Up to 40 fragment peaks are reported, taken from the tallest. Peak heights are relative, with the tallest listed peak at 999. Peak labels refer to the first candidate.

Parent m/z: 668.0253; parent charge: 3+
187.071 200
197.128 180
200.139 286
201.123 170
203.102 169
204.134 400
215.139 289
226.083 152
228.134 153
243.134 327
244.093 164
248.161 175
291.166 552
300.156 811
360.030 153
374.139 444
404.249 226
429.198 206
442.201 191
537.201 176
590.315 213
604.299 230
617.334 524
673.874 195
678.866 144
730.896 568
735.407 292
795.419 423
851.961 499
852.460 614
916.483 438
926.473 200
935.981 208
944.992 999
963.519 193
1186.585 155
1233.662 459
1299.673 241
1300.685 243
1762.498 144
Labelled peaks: [(187.07, "GE internal"), (200.14, "NI-CO internal"), (201.12, "LS internal"), (204.13, "y2"), (215.14, "EL-CO internal"), (226.08, "EN-H2O internal"), (228.13, "NI internal"), (243.13, "EL internal"), (244.09, "EN internal"), (291.17, "y3"), (300.16, "b3"), (404.25, "y4"), (429.20, "GELE internal"), (590.32, "y6"), (617.33, "y12 2+"), (673.87, "y13 2+"), (730.90, "y14 2+"), (795.42, "y15 2+"), (851.96, "y16 2+"), (852.46, "y16 2+ isotope"), (916.48, "y17 2+"), (935.98, "y18-H2O 2+"), (944.99, "y18 2+"), (963.52, "y9"), (1233.66, "y12"), (1299.67, "b12"), (1300.69, "b12 isotope")]
Call: IGELENIGGRPYLGELSGK
Est. probability: 99%
Runners-up: n/a
Mass error: +0.5 ppm; Intensity explained: 79%; Cleavages seen: 13 of 18; Source protein: Replicative DNA helicase (dnaB, Q8KFW5); Observed mass: 2001.054 Da

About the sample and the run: Sample: Chlorobaculum tepidum TLS. Proteins were cut into peptides with trypsin. MS2 fragmentation method: HCD.